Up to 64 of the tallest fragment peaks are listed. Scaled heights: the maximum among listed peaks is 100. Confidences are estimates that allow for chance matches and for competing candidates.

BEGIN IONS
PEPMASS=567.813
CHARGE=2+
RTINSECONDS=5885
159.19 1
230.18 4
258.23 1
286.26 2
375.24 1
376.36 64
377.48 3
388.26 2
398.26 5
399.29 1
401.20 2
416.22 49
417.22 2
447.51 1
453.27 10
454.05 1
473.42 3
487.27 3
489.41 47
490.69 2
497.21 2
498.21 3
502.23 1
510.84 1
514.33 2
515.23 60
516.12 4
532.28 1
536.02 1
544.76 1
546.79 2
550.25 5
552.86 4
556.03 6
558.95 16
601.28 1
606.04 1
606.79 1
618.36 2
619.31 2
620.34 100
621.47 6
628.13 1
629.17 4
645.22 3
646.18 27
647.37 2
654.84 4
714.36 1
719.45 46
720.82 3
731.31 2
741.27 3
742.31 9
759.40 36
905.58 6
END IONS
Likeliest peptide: NDWVMLK[TMT6plex]
Assignment confidence: 0.99
Alternative assignments: -
Intensity explained: 88%; Backbone bonds with an ion: 5 of 6; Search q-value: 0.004; Observed mass: 1133.611 Da; Residues whose order the peaks leave open: N1-D2
Annotated peaks: b2 at 230.18, y1 at 376.36, y1 isotope at 377.48, a3 at 388.26, b3-H2O at 398.26, b3-H2O isotope at 399.29, b3 at 416.22, b3 isotope at 417.22, y5^2 at 453.27, a4 at 487.27, y2 at 489.41, b4-NH3 at 498.21, b4 at 515.23, b4 isotope at 516.12, prec-H2O^2 at 558.95, a5 at 618.36, y3 at 620.34, y3 isotope at 621.47, b5 at 646.18, b5 isotope at 647.37, y4 at 719.45, b6-NH3 at 742.31, b6 at 759.40, y5 at 905.58

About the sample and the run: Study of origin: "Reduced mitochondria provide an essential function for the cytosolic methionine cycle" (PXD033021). Sample species: Paratrimastix pyriformis. Enzyme: trypsin. Mass spectrometer Orbitrap Fusion, fragmentation CID. The fragment scans are low resolution (about ±0.5 m/z).